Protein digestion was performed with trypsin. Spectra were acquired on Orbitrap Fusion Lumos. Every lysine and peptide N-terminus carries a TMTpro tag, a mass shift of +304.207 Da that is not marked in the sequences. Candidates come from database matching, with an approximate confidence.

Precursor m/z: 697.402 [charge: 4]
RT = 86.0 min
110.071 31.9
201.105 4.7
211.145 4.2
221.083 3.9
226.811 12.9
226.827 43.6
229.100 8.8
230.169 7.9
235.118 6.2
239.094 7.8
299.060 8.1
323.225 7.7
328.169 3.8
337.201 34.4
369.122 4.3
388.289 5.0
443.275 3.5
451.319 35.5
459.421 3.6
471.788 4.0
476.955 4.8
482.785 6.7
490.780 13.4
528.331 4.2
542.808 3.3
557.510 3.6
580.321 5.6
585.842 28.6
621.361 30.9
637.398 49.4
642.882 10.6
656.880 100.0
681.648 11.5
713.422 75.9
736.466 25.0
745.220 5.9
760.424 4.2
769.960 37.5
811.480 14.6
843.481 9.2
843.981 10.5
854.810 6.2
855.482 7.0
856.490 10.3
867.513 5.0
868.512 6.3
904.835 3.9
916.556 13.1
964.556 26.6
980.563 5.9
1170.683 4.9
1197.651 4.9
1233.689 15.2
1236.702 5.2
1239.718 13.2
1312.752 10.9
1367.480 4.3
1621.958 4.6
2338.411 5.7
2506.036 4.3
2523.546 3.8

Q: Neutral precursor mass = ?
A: 2785.579 Da; that is (m/z − 1.00728) times 4.

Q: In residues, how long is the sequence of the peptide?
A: 19 residues.

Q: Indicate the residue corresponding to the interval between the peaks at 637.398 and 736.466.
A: They sit 99.068 apart, and that matches valine (V) (residue mass 99.068).

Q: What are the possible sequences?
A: RPDIVGLDAAILM(ox)HPMVWK
ID confidence: 0.90

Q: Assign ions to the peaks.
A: 110.07 [immonium H] | 201.11 [internal PM-28] | 229.10 [internal PM] | 235.12 [internal HP] | 328.17 [internal PMV] | 337.20 [b3^2] | 443.28 [b5^2] | 451.32 [y1] | 471.79 [b6^2] | 482.79 [y5^2] | 528.33 [b7^2] | 585.84 [b8^2] | 621.36 [b9^2] | 637.40 [y2] | 656.88 [b10^2] | 713.42 [b11^2] | 736.47 [y3] | 769.96 [b12^2] | 843.48 [b13^2] | 843.98 [b13^2 isotope] | 867.51 [y4] | 868.51 [b5-17] | 964.56 [y5] | 1170.68 [b8] | 1312.75 [b10] | 1621.96 [b13-64]

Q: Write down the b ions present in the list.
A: b3, b5, b6, b7, b8, b9, b10, b11, b12 and b13.

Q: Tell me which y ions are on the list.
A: y1, y2, y3, y4 and y5.